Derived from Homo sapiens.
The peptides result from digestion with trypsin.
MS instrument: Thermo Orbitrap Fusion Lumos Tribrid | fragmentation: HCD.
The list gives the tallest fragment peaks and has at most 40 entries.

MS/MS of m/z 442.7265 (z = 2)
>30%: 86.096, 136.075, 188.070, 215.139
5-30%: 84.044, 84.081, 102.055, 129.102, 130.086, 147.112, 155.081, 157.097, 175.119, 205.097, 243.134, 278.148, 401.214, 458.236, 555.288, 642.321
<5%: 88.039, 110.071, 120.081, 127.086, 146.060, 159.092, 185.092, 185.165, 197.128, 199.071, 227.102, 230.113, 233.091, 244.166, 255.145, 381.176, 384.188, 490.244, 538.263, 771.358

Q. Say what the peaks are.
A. imm. E-H2O = 84.044, imm. L/I = 86.096, imm. E = 102.055, int(PG-CO) = 127.086, int(PG) = 155.081, int(SP-CO) = 157.097, y1 = 175.119, int(SP) = 185.092, a2 = 215.139, int(PE) = 227.102, b2 = 243.134, y5(2+) = 278.148, int(PGPE) = 381.176, y3-NH3 = 384.188, y3 = 401.214, y4 = 458.236, y5-NH3 = 538.263, y5 = 555.288, y6 = 642.321, y7 = 771.358

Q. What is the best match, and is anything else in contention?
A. LESPGPER, confident, 99%

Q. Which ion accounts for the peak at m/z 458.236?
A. What appears at m/z 458.236 is y4, namely the last 4 residues (GPER), charge 1+.